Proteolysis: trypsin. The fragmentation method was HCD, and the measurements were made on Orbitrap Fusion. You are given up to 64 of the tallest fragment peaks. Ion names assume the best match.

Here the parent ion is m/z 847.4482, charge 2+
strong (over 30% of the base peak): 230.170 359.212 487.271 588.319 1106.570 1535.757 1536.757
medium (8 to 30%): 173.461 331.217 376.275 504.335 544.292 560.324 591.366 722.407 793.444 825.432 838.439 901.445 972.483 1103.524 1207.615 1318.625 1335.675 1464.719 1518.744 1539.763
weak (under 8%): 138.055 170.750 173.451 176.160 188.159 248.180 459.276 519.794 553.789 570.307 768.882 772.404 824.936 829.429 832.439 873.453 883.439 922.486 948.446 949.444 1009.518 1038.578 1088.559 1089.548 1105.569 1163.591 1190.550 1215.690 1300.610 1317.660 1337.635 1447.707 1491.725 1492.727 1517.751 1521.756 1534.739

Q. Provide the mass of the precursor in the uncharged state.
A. M = (m/z − 1.00728) × 2 = 1692.882 Da.

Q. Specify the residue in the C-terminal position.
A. Lysine, K.

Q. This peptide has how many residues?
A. Residue count: 11.

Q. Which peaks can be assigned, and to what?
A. cleaved tag = 230.170 | a1 = 331.217 | b1 = 359.212 | y1 = 376.275 | a2 = 459.276 | b2 = 487.271 | y2 = 504.335 | y8++ = 553.789 | a3 = 560.324 | b3-H2O = 570.307 | b3 = 588.319 | y3 = 591.366 | y4 = 722.407 | b5 = 772.404 | y5 = 793.444 | parent-H2O++ = 838.439 | a6 = 873.453 | b6-H2O = 883.439 | b6 = 901.445 | y6 = 922.486 | b7 = 972.483 | y7 = 1009.518 | y8-H2O = 1088.559 | y8-NH3 = 1089.548 | b8 = 1103.524 | y8 = 1106.570 | b9 = 1190.550 | y9 = 1207.615 | b10-H2O = 1300.610 | y10-H2O = 1317.660 | y10 = 1335.675

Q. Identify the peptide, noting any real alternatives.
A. {"[TMT6plex]-EQTPSEAMSQK[TMT6plex]": 0.99}

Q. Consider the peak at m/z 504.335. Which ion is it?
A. That peak, m/z 504.335, is y2: the last 2 residues (QK), charge 1+.